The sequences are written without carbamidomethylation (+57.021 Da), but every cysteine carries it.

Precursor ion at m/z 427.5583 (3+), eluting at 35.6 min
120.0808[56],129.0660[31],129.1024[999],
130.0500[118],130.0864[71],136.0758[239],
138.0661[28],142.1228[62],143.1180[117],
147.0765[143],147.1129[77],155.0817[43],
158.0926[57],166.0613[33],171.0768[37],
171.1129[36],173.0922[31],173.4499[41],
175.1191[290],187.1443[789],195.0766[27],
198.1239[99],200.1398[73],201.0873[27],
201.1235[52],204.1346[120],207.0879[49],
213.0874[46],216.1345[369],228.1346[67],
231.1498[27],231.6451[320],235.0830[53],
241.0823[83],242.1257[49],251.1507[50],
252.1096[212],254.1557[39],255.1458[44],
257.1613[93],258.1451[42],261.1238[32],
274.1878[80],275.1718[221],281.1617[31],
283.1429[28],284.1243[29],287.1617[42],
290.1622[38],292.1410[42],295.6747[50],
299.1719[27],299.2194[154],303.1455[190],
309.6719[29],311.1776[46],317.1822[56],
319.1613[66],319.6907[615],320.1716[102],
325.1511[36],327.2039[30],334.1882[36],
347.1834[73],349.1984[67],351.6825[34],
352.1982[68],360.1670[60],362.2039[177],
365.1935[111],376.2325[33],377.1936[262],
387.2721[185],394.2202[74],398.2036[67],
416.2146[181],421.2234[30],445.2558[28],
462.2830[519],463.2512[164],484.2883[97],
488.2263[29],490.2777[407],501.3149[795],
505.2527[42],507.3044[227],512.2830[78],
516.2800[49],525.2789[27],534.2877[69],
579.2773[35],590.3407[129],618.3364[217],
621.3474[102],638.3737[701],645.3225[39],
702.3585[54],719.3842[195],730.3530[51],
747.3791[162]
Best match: YRGIQEATSKQ
Conf.: 99%
Modified residues: none
Formula: C54H89N17O19
Calculated monoisotopic mass: 1279.6521 Da
Explained intensity: 30%
Bonds covered: 9 of 10
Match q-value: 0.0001
Protein match: VacJ-like protein (HMPREF0397_2113, D5RFX8)
Protein positions: 250-260
Residues the ladder does not order: Y1-R2
Fragment matches: 129.0660 is y1-H2O+; 130.0500 is y1-NH3+; 136.0758 is Y immonium; 147.0765 is y1+; 173.0922 is y3-NH3++; 257.1613 is y2-H2O+; 258.1451 is y2-NH3+; 275.1718 is y2+; 299.1719 is int. GIQ; 303.1455 is b2-NH3+; 309.6719 is b5++; 317.1822 is int. TSK; 320.1716 is b2+; 349.1984 is a3+; 360.1670 is b3-NH3+; 362.2039 is y3+; 377.1936 is b3+; 462.2830 is a4+; 463.2512 is y4+; 490.2777 is b4+; 516.2800 is y5-H2O+; 534.2877 is y5+; 590.3407 is a5+; 618.3364 is b5+; 645.3225 is y6-H2O+; 719.3842 is a6+; 730.3530 is b6-NH3+; 747.3791 is b6+

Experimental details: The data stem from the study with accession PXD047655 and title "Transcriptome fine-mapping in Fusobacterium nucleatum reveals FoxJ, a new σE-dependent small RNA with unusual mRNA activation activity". Taxonomy: Fusobacterium nucleatum subsp. nucleatum ATCC 23726. The study maps transcript 5' and 3' ends in Fusobacterium nucleatum and characterises FoxJ, a sigma E-dependent small RNA. Proteomics compared cells overexpressing FoxJ from a plasmid with empty-plasmid controls, by analysis of an excised SDS gel band and by label-free total proteome analysis. Experimental condition: strain: ATCC 23726; material: cells; genome: NZ_CP028109.1. The digestion used trypsin. Instrument = Orbitrap Fusion; fragmentation = HCD.